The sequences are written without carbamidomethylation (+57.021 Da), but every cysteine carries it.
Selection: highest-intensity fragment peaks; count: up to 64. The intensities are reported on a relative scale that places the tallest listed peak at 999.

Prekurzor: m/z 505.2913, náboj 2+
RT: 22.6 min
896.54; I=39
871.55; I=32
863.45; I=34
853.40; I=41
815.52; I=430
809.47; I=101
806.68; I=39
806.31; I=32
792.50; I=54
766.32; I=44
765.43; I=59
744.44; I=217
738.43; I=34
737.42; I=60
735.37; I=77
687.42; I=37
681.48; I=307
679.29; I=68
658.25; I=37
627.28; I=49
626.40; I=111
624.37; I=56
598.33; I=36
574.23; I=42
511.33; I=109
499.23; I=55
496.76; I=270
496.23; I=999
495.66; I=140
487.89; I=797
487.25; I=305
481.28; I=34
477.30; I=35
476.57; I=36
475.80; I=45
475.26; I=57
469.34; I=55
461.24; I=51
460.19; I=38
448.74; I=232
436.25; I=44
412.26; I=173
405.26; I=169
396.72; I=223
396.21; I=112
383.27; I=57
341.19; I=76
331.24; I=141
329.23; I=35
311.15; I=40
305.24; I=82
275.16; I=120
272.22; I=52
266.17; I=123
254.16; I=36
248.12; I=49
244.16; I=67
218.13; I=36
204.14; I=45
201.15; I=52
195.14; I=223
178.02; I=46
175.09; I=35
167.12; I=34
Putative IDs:
1. LSQGLVHAGK, high, 99%
PTMs: none; Theoretical neutral mass: 1008.5716 Da; Mass error: -3.5 ppm; Backbone bonds with an ion: 9 of 9; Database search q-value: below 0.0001; From protein: 26S proteasome non-ATPase regulatory subunit 2 homolog (AB1Y20_005134, A0AB34J3F8); Position in protein: 766-775
Matched peaks:
896.54; I=39 y9+
871.55; I=32 ?
863.45; I=34 b9+
853.40; I=41 ?
815.52; I=430 ?
809.47; I=101 y8+
806.68; I=39 ?
806.31; I=32 ?
792.50; I=54 y8-NH3+
766.32; I=44 ?
765.43; I=59 ?
744.44; I=217 ?
738.43; I=34 ?
737.42; I=60 ?
735.37; I=77 b7+
687.42; I=37 ?
681.48; I=307 y7+
679.29; I=68 ?
658.25; I=37 ?
627.28; I=49 ?
626.40; I=111 ?
624.37; I=56 y6+
598.33; I=36 b6+
574.23; I=42 ?
511.33; I=109 y5+
499.23; I=55 b5+
496.76; I=270 ?
496.23; I=999 prec-H2O++
495.66; I=140 ?
487.89; I=797 ?
487.25; I=305 ?
481.28; I=34 b5-H2O+
477.30; I=35 ?
476.57; I=36 ?
475.80; I=45 ?
475.26; I=57 ?
469.34; I=55 ?
461.24; I=51 ?
460.19; I=38 ?
448.74; I=232 y9++
436.25; I=44 ?
412.26; I=173 y4+
405.26; I=169 y8++
396.72; I=223 ?
396.21; I=112 ?
383.27; I=57 ?
341.19; I=76 y7++
331.24; I=141 ?
329.23; I=35 b3+
311.15; I=40 b3-H2O+
305.24; I=82 ?
275.16; I=120 y3+
272.22; I=52 ?
266.17; I=123 ?
254.16; I=36 ?
248.12; I=49 ?
244.16; I=67 ?
218.13; I=36 ?
204.14; I=45 y2+
201.15; I=52 b2+
195.14; I=223 ?
178.02; I=46 ?
175.09; I=35 ?
167.12; I=34 ?

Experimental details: The sample was sourced from Prymnesium parvum. The sample: strain: 12B1; material: lyophilized cell pellet; extract: tryptic peptides (urea/SDS lysate). enzyme=trypsin. Measured on Orbitrap Fusion (CID). Fragment masses are of low resolution, good to about 0.5 m/z.